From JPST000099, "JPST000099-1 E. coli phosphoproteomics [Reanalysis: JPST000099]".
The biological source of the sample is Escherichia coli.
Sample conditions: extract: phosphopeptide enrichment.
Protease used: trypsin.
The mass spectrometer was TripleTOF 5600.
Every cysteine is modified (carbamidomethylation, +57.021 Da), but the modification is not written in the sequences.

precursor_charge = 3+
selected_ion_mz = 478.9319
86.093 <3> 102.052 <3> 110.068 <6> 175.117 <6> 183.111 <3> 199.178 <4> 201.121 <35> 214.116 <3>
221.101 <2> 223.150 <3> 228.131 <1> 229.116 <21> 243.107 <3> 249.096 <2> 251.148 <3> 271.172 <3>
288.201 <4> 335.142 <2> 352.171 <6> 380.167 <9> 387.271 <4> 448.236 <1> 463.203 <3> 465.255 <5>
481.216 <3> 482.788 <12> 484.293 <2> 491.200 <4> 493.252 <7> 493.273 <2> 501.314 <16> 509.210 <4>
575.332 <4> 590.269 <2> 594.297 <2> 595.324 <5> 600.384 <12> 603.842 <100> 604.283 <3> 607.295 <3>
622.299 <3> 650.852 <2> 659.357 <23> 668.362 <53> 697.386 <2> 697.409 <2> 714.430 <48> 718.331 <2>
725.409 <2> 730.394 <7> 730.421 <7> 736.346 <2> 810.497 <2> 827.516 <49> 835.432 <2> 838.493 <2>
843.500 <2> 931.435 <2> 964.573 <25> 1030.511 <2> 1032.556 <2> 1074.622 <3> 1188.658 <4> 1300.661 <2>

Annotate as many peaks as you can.
175.117 [y(1)] | 201.121 [a(2)] | 229.116 [b(2)] | 251.148 [internal-HL] | 271.172 [y(2)-NH3] | 288.201 [y(2)] | 380.167 [internal-GGQH] | 387.271 [y(3)] | 482.788 [y(8)++] | 484.293 [y(4)-NH3] | 493.252 [internal-QHLN] | 501.314 [y(4)] | 575.332 [y(10)++] | 590.269 [b(6)-H2O] | 595.324 [y(11)-NH3++] | 600.384 [y(5)] | 603.842 [y(11)++] | 659.357 [y(12)-H2O++] | 668.362 [y(12)++] | 697.409 [y(6)-NH3] | 714.430 [y(6)] | 810.497 [y(7)-NH3] | 827.516 [y(7)] | 964.573 [y(8)] | 1030.511 [b(10)-H2O]

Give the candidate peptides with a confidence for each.
#1 VEGGQHLNVNVLR 99%

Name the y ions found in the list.
y1, y2, y3, y4, y5, y6, y7, y8, y10, y11 and y12.

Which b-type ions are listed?
b2.

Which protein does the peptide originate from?
Autonomous glycyl radical cofactor (grcA, P68067), residues 67 to 79.

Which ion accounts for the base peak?
At m/z 603.842 the ion is y(11)++, which denotes the last 11 residues (GGQHLNVNVLR), charge 2+.